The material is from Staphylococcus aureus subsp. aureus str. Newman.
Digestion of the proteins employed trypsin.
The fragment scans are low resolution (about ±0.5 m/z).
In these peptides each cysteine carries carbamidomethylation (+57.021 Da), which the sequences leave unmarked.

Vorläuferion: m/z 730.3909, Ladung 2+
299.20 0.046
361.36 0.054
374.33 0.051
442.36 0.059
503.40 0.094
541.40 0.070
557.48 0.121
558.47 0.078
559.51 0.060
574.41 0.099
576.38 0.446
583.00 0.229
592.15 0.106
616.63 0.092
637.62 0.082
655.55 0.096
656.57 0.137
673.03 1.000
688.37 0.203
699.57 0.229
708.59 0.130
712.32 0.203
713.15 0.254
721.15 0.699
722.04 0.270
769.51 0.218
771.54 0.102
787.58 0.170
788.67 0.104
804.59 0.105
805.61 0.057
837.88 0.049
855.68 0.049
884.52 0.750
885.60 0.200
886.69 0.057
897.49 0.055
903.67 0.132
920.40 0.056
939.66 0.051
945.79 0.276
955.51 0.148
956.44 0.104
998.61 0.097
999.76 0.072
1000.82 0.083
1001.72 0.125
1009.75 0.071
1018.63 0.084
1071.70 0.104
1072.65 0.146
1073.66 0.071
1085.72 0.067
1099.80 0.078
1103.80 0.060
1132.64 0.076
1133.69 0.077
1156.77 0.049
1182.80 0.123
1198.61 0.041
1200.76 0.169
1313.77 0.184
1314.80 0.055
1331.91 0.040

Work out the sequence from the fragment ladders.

The precursor at m/z 730.3909, charge 2+, has a neutral mass of 1458.767 Da.

y ladder as read from the C-terminus, with water plus a proton (19.018) as the base:
y? 361.36: +342.34 = maybe R + W; order not shown
y? 576.38: +215.02 = maybe K/Q + S, or N + T; order not shown
y? 804.59: +228.21 = maybe D + L/I, or E + V, or M + P, or N + N; order not shown
y? 903.67: +99.08 = V
y? 1018.63: +114.96 = D
Remaining mass between the last y ion and MH+: 441.14 = an open gap

b series, N-terminal end first, starting from the mass of a proton (1.007):
b? 442.36: +441.35 = an open gap
b? 557.48: +115.12 = D
b? 656.57: +99.09 = V
b? 769.51: +112.94 = L/I
b? 884.52: +115.01 = D
b? 998.61: +114.09 = N
b? 1099.80: +101.19 = T
b? 1200.76: +100.96 = T
b? 1313.77: +113.01 = L/I
Subtracting water and the last b ion from MH+: 127.99 = K/Q

Result: {441.35}DVLDNTTL(K/Q), incomplete where a mass is shown. L = Leu or Ile.

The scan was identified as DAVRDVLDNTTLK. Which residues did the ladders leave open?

DAVR weighs 441.234, for the gap of 441.35.
Its calculated mass is 1458.768 Da, and the precursor gives 1458.767.

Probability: 0.99
Matched peaks: 361.36 y3; 442.36 b4; 557.48 b5; 576.38 y5; 637.62 y11++; 656.57 b6; 673.03 y12++; 721.15 prec-H2O++; 769.51 b7; 787.58 y7-NH3; 788.67 y7-NH3 M+1; 804.59 y7; 805.61 y7 M+1; 884.52 b8; 885.60 b8 M+1; 903.67 y8; 998.61 b9; 999.76 b9 M+1; 1001.72 y9-NH3; 1018.63 y9; 1071.70 a10; 1099.80 b10; 1156.77 y10-H2O; 1182.80 b11-H2O; 1200.76 b11; 1313.77 b12; 1314.80 b12 M+1